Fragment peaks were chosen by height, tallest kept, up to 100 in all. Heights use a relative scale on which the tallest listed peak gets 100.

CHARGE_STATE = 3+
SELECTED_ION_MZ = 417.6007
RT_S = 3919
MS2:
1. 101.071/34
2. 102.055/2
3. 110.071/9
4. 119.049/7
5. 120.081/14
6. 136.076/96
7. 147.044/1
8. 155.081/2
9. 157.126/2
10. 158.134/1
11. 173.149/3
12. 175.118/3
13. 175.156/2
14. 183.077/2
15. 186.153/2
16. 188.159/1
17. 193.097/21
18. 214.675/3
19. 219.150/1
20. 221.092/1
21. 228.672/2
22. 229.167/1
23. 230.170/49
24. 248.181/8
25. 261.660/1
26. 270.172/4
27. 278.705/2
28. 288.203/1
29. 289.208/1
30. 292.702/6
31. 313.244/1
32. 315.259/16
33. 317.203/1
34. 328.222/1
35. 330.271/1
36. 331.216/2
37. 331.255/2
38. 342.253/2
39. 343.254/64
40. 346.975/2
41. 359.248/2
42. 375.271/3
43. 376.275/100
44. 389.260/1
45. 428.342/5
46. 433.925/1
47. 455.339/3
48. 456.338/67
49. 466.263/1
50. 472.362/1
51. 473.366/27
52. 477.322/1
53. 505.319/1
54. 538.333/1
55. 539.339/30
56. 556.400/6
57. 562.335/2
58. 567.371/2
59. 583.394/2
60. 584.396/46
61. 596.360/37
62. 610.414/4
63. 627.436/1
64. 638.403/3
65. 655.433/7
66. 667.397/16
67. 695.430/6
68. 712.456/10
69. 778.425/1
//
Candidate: (tmt)-LLQAGYK(tmt)
Conf.: 99%
Other possibilities: none
Chemical formula: C53[13C]8H101N11[15N]2O14
Calculated mass: 1249.7800 Da
Mass error: +0.2 ppm
Bond coverage: 6 of 6
Source protein: Prothrombin (F2, A0A8C0SEK6)
Neutral mass: 1249.780 Da
Residues the ladder does not order: none
Assigned peaks: imm(Q) at 101.071, imm(Y) at 136.076, internal-GY-CO at 193.097, internal-GY at 221.092, whole tag at 230.170, y2-NH3^2 at 261.660, y2^2 at 270.172, a1 at 315.259, b1 at 343.254, y1-NH3 at 359.248, y1 at 376.275, a2 at 428.342, b2 at 456.338, y2 at 539.339, a3 at 556.400, b3-NH3 at 567.371, b3 at 584.396, y3 at 596.360, a4 at 627.436, b4-NH3 at 638.403, b4 at 655.433, y4 at 667.397, b5-NH3 at 695.430, b5 at 712.456, y5-NH3 at 778.425

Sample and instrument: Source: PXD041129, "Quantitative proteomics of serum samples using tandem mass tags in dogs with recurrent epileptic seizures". Sample species: Canis lupus. Sample details: material: serum. The digest was prepared with trypsin. The spectra were recorded on Q Exactive.